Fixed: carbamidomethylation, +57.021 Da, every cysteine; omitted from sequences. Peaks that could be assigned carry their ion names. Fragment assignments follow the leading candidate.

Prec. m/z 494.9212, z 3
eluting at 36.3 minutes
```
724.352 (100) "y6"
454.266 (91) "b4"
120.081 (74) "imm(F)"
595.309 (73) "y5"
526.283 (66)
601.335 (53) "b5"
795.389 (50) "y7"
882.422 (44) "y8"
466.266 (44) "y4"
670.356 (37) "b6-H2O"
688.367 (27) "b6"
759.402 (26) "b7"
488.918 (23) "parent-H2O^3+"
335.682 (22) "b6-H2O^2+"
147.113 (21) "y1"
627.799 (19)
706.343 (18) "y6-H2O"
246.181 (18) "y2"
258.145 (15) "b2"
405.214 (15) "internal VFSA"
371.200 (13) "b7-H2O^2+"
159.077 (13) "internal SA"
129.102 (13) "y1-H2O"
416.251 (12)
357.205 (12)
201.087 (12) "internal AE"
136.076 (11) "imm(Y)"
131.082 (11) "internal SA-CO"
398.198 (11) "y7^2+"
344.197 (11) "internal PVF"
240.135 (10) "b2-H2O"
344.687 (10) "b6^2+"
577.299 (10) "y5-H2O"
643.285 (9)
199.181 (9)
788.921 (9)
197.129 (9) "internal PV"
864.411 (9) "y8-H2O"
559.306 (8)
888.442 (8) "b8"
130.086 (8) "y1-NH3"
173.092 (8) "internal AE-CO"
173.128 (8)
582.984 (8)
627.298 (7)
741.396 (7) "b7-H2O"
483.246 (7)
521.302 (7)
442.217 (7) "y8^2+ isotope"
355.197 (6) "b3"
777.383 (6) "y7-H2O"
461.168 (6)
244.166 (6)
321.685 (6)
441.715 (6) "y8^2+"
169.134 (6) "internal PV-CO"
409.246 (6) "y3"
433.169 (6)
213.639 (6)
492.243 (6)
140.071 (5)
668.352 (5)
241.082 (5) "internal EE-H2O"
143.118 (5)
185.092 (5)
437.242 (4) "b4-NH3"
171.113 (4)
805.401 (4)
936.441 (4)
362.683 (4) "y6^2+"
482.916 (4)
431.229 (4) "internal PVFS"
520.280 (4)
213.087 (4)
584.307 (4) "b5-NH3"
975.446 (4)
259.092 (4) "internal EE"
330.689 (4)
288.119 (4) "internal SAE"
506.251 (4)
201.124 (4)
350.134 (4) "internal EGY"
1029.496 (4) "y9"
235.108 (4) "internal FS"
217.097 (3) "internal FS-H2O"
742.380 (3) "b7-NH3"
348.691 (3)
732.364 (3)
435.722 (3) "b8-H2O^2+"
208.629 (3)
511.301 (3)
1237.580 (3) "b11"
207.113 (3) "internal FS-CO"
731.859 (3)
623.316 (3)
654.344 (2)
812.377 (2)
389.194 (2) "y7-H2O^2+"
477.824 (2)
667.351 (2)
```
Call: KEPVFSAEEGYVK
Estimated confidence: confident, 99%
Modified residues: none
Elemental formula: C68H103N15O22
Theoretical neutral mass: 1481.7402 Da
Explained intensity: 77%
Backbone bonds with an ion: 11 of 12
Protein match: Echinoderm microtubule-associated protein-like 1 (EML1, O00423)
Residues: 176-188
Taxon: Homo sapiens
Neutral mass: 1481.742 Da
Residues whose order the peaks leave open: K1-E2

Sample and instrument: Organism of origin: Homo sapiens. These are HCD spectra.